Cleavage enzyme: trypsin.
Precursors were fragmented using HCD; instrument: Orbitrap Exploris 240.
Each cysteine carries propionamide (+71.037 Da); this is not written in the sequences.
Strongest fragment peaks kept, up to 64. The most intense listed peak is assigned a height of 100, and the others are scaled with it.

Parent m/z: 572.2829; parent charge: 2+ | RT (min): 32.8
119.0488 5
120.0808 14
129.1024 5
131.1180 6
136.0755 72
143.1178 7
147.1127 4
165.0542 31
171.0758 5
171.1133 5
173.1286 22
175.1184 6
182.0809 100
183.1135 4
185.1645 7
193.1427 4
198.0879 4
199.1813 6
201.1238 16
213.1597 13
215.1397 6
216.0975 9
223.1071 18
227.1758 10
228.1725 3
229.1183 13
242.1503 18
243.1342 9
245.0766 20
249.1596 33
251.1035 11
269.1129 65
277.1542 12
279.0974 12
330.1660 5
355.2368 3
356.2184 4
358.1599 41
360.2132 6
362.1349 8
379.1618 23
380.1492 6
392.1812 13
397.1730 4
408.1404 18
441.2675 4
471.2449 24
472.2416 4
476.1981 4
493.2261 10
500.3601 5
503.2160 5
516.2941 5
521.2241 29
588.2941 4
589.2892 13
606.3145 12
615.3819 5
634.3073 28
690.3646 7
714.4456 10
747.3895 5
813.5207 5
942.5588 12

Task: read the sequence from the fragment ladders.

Precursor record: m/z 572.2829 | charge 2+ | neutral mass 1142.551 Da.

For the y series, read from the C-terminus and start from water plus a proton (19.018):
y1 182.0809: +163.0631 = Y
y2 269.1129: +87.0320 = S
y3 397.1730: +128.0601 = Q
End of the y ladder to MH+: 746.39 = unidentified residues

For the b series, read from the N-terminus and start from a proton (1.007):
b2 277.1542: +276.1469 = a gap (could be L/I + Y, in either order)
b3 392.1812: +115.0270 = D
b4 521.2241: +129.0429 = E
b5 634.3073: +113.0832 = L/I
b6 747.3895: +113.0822 = L/I
Last b ion to MH+ minus water: 378.16 = unidentified residues

The steps fix {276.1469}DELLQSY, where a mass stands for residues that they leave open. I and L are not distinguished.

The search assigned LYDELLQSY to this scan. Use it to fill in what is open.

276.1469: LY, 276.147 by calculation
Total: 1142.550 Da calculated, 1142.551 Da from the precursor.

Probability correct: 0.99
Annotation: {"imm. Y": 136.0755, "y(1)": 182.0809, "internal QS-H2O": 198.0879, "internal LL-CO": 199.1813, "internal EL-CO": 215.1397, "internal QS": 216.0975, "internal LL": 227.1758, "internal LQ": 242.1503, "internal EL": 243.1342, "internal DE": 245.0766, "a(2)": 249.1596, "y(2)-H2O": 251.1035, "y(2)": 269.1129, "b(2)": 277.1542, "internal YD": 279.0974, "internal ELL": 356.2184, "internal DEL": 358.1599, "y(3)-H2O": 379.1618, "y(3)-NH3": 380.1492, "b(3)": 392.1812, "y(3)": 397.1730, "internal YDE": 408.1404, "internal DELL": 471.2449, "y(4)-NH3": 493.2261, "b(4)-H2O": 503.2160, "b(4)": 521.2241, "y(5)-NH3": 606.3145, "b(5)": 634.3073, "b(6)": 747.3895}